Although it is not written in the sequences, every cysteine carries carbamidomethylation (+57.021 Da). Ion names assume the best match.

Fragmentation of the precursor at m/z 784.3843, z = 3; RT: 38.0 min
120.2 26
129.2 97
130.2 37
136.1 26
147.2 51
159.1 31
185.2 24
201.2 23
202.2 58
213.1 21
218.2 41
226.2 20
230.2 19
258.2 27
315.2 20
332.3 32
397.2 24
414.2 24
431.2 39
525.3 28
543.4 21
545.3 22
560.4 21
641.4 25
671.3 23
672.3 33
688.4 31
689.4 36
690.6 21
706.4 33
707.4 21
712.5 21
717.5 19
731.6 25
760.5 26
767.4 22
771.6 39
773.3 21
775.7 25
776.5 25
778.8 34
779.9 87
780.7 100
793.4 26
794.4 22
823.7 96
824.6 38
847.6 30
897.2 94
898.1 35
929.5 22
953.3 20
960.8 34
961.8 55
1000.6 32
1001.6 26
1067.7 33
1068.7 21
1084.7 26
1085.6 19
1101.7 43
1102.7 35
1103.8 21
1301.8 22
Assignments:
147.2  y1
218.2  y2
332.3  y3
545.3  y5
929.5  y8
1000.6  y9
1101.7  y10
1301.8  y12
731.6  y13++
779.9  y14++
823.7  y15++
897.2  y16++
717.5  y19+++
202.2  b2
706.4  b6
793.4  b7
397.2  b7++
1067.7  b19++
129.2  y1-H2O
201.2  y2-NH3
315.2  y3-NH3
1084.7  y10-NH3
185.2  b2-NH3
688.4  b6-H2O
560.4  b10-H2O++
414.2  y4-NH3 or b4-NH3
431.2  b4 or y4
641.4  y17+++ or b17+++
960.8  b17++ or y17++
120.2  immonium F
1085.6  y10-NH3 isotope
1102.7  y10 isotope
Best match: SNNDKFSPCSLTAIRDNVNAK
Confidence: 0.99
Modifications: only the fixed ones; From protein: ADAM10 endopeptidase (A0A913XV00); Residues whose order the peaks leave open: S1-N2, N3-K5, S10-L11, I14-D16, N17-V18

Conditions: Source species: Exaiptasia diaphana. Sample conditions: material: host tissue fraction (symbionts removed). The digest was prepared with trypsin. For these measurements the instrument was Orbitrap Fusion Lumos and fragmentation was done by HCD. Fragment tolerance: 0.5 m/z.